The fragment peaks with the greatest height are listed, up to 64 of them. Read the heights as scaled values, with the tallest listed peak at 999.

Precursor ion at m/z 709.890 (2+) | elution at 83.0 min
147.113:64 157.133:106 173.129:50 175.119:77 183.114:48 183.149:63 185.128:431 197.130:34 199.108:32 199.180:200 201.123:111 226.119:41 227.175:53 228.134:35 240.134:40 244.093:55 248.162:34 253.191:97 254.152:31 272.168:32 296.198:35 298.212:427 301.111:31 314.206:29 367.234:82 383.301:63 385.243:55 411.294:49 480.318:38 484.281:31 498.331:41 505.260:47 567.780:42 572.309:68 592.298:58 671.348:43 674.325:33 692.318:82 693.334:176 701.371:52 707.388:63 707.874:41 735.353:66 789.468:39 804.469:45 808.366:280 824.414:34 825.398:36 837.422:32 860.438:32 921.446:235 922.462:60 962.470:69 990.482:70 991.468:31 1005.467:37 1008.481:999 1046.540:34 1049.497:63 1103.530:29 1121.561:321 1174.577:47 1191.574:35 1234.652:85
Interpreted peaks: y1+ +K (147.113); y2+ +T (248.162); y4+ +EQ (505.260); y5+ +S (592.298); y6+ +T (693.334); y7+ +D (808.366); y8+ +L (921.446); y9+ +S (1008.481); y10+ +I (1121.561); y11+ +L (1234.652); b2+ +LA (185.128); b3+ +L (298.212); b4+ +I (411.294); b5+ +S (498.331); y9-H2O+ (990.482); y9-NH3+ (991.468); b5-H2O+ (480.318); a2+ (157.133); a4+ (383.301); parent-NH3++ (701.371); internal IS-CO (173.129); internal IS-H2O (183.114); internal LI-CO (199.180); internal IS (201.123); internal LI (227.175); internal LIS-H2O (296.198); internal LIS (314.206); internal ALIS (385.243)
Top hit: LALISLDTSEQTK
Est. probability: 0.99
Explained intensity: 71% | Cleavages seen: 10 of 12 | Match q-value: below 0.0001 | Source protein: Kinetochore-associated protein 1 isoform X4 (LOC100766053, A0A9J7FYE9) | Protein positions: 438-450

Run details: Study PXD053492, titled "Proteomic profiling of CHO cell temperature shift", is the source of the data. This sample is of Cricetulus griseus origin. The sample: strain: CHO-K1 (monoclonal antibody producing); material: cells; medium: SFM-II; treatment: 37 °C (no shift). Proteolytic enzyme: trypsin. Instrument = Orbitrap Eclipse; fragmentation = HCD.